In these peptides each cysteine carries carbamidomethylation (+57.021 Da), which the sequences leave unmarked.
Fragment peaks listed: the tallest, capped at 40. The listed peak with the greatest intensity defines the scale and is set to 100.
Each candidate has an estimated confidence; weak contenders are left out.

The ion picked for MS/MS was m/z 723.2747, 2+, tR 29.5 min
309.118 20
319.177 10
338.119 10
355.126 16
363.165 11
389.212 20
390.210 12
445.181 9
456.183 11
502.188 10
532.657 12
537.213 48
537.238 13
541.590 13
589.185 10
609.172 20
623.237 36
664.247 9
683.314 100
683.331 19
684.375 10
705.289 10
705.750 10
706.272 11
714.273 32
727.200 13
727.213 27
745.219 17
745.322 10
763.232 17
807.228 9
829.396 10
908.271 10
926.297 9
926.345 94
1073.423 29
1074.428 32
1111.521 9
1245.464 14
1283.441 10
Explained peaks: y6 (683.314), y7 (926.345), y8++ (537.213), y10++ (623.237), y8 isotope (1074.428), parent-H2O++ (714.273), y8 (1073.423), y4 (389.212), b6-H2O (745.219), b6 (763.232), b4-H2O (355.126), y10 (1245.464), b5-H2O (502.188), b7-H2O (908.271), b7 (926.297)
Leading candidate: EAGDFY(ph)YMAGNK
Confidence: very high
Modifications: phosphorylation on Y6; Chemical formula: C61H85N14O23PS; Theoretical neutral mass: 1444.5370 Da; Precursor error: -1.5 ppm; Bonds covered: 6 of 11; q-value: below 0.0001; Protein's organism: Homo sapiens; Precursor neutral mass: 1444.535 Da; Order not shown by the fragments: E1-A2, G3-D4, A9-K12

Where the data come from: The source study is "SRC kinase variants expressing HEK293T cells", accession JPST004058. Sample: Homo sapiens. Recorded for this sample: strain: HEK293T; material: cell lysate; extract: TiO2 phosphopeptide enrichment. Proteolysis was carried out with trypsin.